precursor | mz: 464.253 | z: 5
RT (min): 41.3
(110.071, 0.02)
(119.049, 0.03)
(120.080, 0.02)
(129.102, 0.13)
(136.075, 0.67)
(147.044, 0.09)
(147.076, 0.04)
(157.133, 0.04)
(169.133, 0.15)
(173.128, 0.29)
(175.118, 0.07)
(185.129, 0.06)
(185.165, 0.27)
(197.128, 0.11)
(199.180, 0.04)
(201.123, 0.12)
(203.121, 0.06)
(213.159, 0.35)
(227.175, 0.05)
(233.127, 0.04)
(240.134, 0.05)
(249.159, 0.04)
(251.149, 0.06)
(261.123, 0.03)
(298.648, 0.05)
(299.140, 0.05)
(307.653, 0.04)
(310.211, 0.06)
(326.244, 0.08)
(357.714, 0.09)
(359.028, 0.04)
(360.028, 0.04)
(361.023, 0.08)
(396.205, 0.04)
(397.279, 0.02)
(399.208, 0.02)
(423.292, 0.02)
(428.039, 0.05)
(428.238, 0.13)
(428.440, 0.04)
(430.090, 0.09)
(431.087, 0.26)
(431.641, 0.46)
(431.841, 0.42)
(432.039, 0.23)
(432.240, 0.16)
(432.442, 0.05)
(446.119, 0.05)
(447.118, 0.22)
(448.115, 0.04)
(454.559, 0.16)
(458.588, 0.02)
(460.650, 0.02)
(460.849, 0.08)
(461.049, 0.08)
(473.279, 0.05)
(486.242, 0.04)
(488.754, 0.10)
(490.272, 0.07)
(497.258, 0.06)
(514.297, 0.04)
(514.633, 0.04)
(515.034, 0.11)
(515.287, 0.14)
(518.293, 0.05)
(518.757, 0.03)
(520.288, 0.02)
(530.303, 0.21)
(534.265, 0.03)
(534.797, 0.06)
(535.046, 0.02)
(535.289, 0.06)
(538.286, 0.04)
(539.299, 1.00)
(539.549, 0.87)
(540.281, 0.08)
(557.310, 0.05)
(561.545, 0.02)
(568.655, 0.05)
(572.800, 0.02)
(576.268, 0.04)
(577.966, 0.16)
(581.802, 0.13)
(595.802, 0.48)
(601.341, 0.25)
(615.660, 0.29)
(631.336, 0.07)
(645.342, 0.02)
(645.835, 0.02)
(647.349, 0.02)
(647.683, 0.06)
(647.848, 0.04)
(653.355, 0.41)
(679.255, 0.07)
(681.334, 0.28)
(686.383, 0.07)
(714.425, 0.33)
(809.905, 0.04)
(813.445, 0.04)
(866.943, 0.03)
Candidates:
1) YPVLLLEKPLDREHQSSHR (0.99)
Molecular formula: C103H165N31O30 | Bonds covered: 14 of 18 | Measured neutral mass: 2316.229 Da
Peak labels:
  136.075 imm(Y)
  431.641 y18⁵⁺
  431.841 y18⁵⁺ M+1
  653.355 y16³⁺
  615.660 y15³⁺
  681.334 y11²⁺
  432.039 y18⁵⁺ M+2
  432.240 y18⁵⁺ M+3
  577.966 y14³⁺
  454.559 y11³⁺
  326.244 int VLL
  460.849 precursor-NH3⁵⁺
  461.049 precursor-NH3⁵⁺ M+1
  686.383 y17³⁺
  175.118 y1
  497.258 y12³⁺
  310.211 int PVL
  299.140 y5-NH3²⁺
  298.648 y5-H2O²⁺
  473.279 b4
  568.655 b14³⁺
  576.268 y9²⁺
  233.127 a2
  486.242 y4
  307.653 y5²⁺
  809.905 y13²⁺
  261.123 b2
  518.757 y8²⁺
  110.071 imm(H)
  399.208 y3
  460.650 precursor-H2O⁵⁺

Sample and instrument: Sample from Homo sapiens. Digestion of the proteins employed trypsin. Fragmented using HCD.